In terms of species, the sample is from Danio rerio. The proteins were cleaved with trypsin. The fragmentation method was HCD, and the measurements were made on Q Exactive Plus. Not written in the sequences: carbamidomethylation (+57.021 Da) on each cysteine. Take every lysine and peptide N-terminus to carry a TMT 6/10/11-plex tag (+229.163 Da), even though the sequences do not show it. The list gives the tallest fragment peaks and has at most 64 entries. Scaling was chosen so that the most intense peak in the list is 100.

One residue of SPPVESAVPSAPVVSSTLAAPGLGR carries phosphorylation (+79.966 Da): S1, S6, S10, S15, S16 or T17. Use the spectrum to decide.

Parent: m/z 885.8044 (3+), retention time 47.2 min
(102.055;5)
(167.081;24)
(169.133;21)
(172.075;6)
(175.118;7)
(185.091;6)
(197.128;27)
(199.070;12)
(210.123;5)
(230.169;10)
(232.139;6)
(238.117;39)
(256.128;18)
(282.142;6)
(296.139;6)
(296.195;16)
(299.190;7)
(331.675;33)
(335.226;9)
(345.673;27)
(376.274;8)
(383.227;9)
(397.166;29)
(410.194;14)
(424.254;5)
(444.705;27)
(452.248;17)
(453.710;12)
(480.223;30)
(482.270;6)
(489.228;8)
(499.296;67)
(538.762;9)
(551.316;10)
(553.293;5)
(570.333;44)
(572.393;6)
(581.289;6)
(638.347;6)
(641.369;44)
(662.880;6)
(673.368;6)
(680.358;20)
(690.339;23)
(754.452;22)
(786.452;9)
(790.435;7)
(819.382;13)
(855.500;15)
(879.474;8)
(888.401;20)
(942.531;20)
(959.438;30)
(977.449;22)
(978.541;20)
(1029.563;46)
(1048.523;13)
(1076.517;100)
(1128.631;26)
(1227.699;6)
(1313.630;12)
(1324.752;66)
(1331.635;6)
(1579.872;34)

S(ph)PPVESAVPSAPVVSSTLAAPGLGR, modified at S1. The evidence from b1 at 397.166, b4 at 690.339 and b5 at 819.382 fits S1 and not S6. What is seen for b1 at 397.166, b8 at 1076.517 and y17 at 1579.872 fits S1 and does not fit S10. S1 fits y11 at 1029.563, b8 at 1076.517 and y14 at 1324.752; the alternative, S15, fails to.

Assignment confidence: near certain
Assignments: 102.055 -> imm(E), 167.081 -> int. PS-H2O, 169.133 -> int. PV-CO, 175.118 -> y1, 185.091 -> int. PS, 197.128 -> int. PV, 230.169 -> tag ion, 232.139 -> y2, 238.117 -> int. PSA-H2O, 256.128 -> int. PSA, 296.195 -> int. PVV, 383.227 -> int. PVVS, 397.166 -> b1, 452.248 -> int. PSAPV, 482.270 -> y5-NH3, 499.296 -> y5, 551.316 -> int. PSAPVV, 570.333 -> y6, 581.289 -> int. PPVESA, 641.369 -> y7, 662.880 -> y14(2+), 690.339 -> b4, 754.452 -> y8, 790.435 -> y17(2+), 819.382 -> b5, 855.500 -> y9, 879.474 -> b7-H3PO4, 888.401 -> b6-H2O, 942.531 -> y10, 959.438 -> b7-H2O, 977.449 -> b7, 978.541 -> b8-H3PO4, 1029.563 -> y11, 1048.523 -> a8, 1076.517 -> b8, 1128.631 -> y12, 1227.699 -> y13, 1313.630 -> b11-H2O, 1324.752 -> y14, 1331.635 -> b11, 1579.872 -> y17